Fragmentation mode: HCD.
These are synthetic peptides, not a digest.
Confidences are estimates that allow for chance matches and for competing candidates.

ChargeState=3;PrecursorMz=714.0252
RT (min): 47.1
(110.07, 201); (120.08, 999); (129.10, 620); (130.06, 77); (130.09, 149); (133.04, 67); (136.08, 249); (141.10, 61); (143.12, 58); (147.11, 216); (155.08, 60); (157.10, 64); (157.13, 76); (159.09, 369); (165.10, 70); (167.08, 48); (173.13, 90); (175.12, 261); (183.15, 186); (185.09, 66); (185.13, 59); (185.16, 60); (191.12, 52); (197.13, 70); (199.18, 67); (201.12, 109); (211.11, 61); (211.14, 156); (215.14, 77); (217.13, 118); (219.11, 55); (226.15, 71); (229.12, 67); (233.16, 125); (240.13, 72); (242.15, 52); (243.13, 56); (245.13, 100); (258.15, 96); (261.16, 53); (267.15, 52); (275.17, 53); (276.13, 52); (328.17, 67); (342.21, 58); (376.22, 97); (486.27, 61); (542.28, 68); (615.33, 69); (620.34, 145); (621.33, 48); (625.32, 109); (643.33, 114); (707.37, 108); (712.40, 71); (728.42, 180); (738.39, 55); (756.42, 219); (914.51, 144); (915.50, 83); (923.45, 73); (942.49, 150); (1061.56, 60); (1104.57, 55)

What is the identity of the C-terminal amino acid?
Lysine, symbol K.

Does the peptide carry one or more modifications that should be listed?
None.

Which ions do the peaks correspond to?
{"y1 +K": 147.11, "y2 +Q": 275.17, "y3 +T": 376.22, "y5 +PF": 620.34, "y6 +S": 707.37, "y8 +SE": 923.45, "b4": 542.28, "b5 +T": 643.33, "b6 +L": 756.42, "b7 +W": 942.49, "y1-H2O": 129.10, "y1-NH3": 130.09, "y2-NH3": 258.15, "b5-H2O": 625.32, "b6-H2O": 738.39, "a5": 615.33, "a6": 728.42, "Imm-F": 120.08, "Imm-W": 159.09}

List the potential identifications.
RAWQTLWFQSESPFTQK, near certain

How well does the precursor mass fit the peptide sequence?
The theoretical m/z is 714.0252, which gives an error of 0.0 ppm.